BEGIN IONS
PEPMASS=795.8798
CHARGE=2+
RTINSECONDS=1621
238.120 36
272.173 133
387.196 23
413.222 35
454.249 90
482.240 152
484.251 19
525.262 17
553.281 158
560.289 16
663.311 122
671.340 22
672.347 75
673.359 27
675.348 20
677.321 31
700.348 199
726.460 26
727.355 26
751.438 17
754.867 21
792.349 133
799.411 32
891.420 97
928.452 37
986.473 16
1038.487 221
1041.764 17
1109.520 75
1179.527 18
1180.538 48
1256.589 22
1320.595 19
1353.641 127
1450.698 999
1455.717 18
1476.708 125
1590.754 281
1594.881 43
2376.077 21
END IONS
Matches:
1. [Delta:H(2)C(2)]-GGPPFAFVEFEDPR: 90%
Modified residues: an acetaldehyde adduct on the N-terminus
Matched intensity: 82%
Bond coverage: 10 of 13
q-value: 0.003
Residues whose order the peaks leave open: G1-G2, F10-E11, P13-R14
Peak identities: 1450.698: y12, 1590.754: parent, 1038.487: y8, 700.348: b7, 553.281: b6, 482.240: b5, 272.173: y2, 792.349: y6, 1353.641: y11, 663.311: y5, 891.420: y7, 1109.520: y9, 672.347: a7, 928.452: b9, 238.120: b3, 799.411: b8, 677.321: y11^2+, 387.196: y3, 1256.589: y10, 560.289: int. PPFAF

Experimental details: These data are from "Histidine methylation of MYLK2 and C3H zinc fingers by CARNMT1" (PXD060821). Species in the dataset: Caenorhabditis elegans and Homo sapiens. The sample: strain: Flp-In T-REx 293 (HEK293-derived). Proteins were proteolysed with trypsin. Which instrument? timsTOF Pro.